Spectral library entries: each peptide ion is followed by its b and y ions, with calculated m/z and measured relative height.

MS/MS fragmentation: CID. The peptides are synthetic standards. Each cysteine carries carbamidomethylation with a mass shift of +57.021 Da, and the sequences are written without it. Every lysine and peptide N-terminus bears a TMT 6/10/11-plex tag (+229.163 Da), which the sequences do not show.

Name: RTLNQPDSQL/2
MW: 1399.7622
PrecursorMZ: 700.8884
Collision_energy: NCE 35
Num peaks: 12
386.271 2 b_1
421.756 4 b_5++
470.282 3 b_6++
527.796 100 b_7++
559.272 9 y_5
571.312 6 b_8++
600.403 7 b_3
635.341 37 b_9++
714.446 4 b_4
842.505 14 b_5
1054.584 3 b_7
1141.616 2 b_8

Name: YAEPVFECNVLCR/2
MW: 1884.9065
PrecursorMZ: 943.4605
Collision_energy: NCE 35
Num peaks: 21
393.234 19 b_1
448.234 2 y_3
464.271 23 b_2
475.713 14 y_7++
547.302 2 y_4
593.313 61 b_3
661.345 25 y_5
690.366 5 b_4
789.434 14 b_5
950.418 4 y_7
1065.545 14 b_7
1097.487 18 y_8
1196.555 4 y_9
1225.576 18 b_8
1293.608 100 y_10
1339.619 7 b_9
1422.650 14 y_11
1438.687 7 b_10
1493.688 23 y_12
1551.771 4 b_11
1711.802 5 b_12

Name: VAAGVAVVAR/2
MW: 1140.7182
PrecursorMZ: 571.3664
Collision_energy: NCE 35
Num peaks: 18
175.119 9 y_1
246.156 2 y_2
329.239 35 b_1
345.224 3 y_3
400.276 26 b_2
444.293 4 y_4
471.313 16 b_3
515.330 9 y_5
528.334 16 b_4
614.398 4 y_6
627.403 27 b_5
671.420 29 y_7
698.440 56 b_6
742.457 34 y_8
797.508 46 b_7
813.494 100 y_9
896.577 23 b_8
967.614 16 b_9

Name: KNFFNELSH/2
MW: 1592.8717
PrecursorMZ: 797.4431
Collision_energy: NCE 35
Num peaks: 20
243.109 5 y_2
356.193 2 y_3
485.235 1 y_4
498.308 2 b_4++
555.329 17 b_5++
587.428 8 b_1
599.278 5 y_5
619.850 92 b_6++
676.392 100 b_7++
701.471 4 b_2
719.908 95 b_8++
746.347 8 y_6
848.539 6 b_3
893.415 4 y_7
995.608 10 b_4
1007.458 5 y_8
1109.651 10 b_5
1238.693 17 b_6
1351.777 26 b_7
1438.809 28 b_8